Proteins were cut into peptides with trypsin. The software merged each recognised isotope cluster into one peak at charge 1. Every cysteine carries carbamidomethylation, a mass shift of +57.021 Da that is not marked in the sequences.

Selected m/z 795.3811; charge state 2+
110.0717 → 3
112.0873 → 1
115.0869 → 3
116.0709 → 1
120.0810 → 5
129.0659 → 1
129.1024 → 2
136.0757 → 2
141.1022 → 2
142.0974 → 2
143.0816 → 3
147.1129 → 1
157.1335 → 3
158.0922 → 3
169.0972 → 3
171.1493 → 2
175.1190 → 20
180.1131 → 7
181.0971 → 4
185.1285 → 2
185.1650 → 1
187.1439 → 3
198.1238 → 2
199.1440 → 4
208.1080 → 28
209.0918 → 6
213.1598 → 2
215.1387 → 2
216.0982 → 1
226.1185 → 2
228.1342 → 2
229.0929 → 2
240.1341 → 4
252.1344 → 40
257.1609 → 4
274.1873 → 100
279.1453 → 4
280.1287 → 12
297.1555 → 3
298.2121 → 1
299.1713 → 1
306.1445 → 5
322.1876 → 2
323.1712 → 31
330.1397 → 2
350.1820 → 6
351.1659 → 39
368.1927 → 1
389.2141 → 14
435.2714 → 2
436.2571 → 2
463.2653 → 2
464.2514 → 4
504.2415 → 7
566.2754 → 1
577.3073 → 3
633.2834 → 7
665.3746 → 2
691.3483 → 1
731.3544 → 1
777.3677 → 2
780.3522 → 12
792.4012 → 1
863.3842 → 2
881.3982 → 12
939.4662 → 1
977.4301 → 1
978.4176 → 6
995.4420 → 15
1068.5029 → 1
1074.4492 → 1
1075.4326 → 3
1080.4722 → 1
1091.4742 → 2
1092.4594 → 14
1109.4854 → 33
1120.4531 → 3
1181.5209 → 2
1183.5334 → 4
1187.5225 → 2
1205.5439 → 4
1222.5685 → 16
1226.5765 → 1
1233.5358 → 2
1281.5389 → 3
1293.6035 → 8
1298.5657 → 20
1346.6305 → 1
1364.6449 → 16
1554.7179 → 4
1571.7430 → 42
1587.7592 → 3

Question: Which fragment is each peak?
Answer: y1 175.1190, y2 274.1873, y3 389.2141, y4 504.2415, y5 633.2834, y6 780.3522, y7 881.3982, y8 995.4420, y9 1109.4854, y10 1222.5685, y11 1293.6035, y12 1364.6449, y13 2+ 731.3544, b2 226.1185, b3 297.1555, b4 368.1927, y1-NH3 158.0922, y2-NH3 257.1609, y7-H2O 863.3842, y8-H2O 977.4301, y8-NH3 978.4176, y9-H2O 1091.4742, y9-NH3 1092.4594, y10-NH3 1205.5439, y12-H2O 1346.6305, b2-H2O 208.1080, b2-NH3 209.0918, b3-H2O 279.1453, b3-NH3 280.1287, b4-H2O 350.1820, b4-NH3 351.1659, b5-H2O 463.2653, b5-NH3 464.2514, b6-H2O 577.3073, b7-H2O 691.3483, b8-H2O 792.4012, b9-H2O 939.4662, b10-H2O 1068.5029, b11-H2O 1183.5334, b12-H2O 1298.5657, a2 198.1238, internal-AA-CO 115.0869, internal-PA-CO 141.1022, internal-AA 143.0816, internal-AL-CO 157.1335, internal-PA 169.0972, internal-AL 185.1285, internal-NT 216.0982, internal-LN 228.1342, internal-NN 229.0929, internal-PAA 240.1341, internal-ALN 299.1713, internal-NNT 330.1397, imm. R-NH3 112.0873, imm. F 120.0810

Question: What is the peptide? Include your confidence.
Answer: QPAALNNTFEDDVR (prob. 0.99)